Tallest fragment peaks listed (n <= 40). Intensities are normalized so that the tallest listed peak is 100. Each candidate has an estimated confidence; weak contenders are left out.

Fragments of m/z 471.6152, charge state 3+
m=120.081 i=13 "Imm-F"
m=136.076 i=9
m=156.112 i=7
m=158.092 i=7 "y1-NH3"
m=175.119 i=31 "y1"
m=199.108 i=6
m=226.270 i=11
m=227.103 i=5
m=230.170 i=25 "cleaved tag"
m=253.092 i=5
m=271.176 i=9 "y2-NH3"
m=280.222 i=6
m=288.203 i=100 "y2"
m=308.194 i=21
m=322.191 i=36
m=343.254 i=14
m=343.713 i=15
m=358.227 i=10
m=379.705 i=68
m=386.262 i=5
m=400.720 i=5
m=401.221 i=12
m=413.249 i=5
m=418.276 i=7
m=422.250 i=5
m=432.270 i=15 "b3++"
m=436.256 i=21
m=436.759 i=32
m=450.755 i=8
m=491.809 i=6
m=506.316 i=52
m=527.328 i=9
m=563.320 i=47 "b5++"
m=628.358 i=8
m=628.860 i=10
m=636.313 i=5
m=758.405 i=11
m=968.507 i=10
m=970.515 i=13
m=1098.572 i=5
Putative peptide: (+229.16)-K(+229.16)FEFDLR
Conf.: 0.90
Mods: a TMT 6/10/11-plex tag on the N-terminus and a TMT 6/10/11-plex tag on K1 | Mass error: +0.6 ppm | Intensity explained: 36% | Backbone bonds with an ion: 3 of 6 | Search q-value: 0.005 | Residues the ladder does not order: K1-E3, F4-D5

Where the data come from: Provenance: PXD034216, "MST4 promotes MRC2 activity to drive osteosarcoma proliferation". Sample organism: Homo sapiens. Recorded for this sample: strain: SaOS-2; material: osteosarcoma cells; tmt mix: MST4 overexpression and empty vector control, three replicates each. Proteins were digested with trypsin. Spectra were acquired by HCD fragmentation; the instrument was Orbitrap Fusion.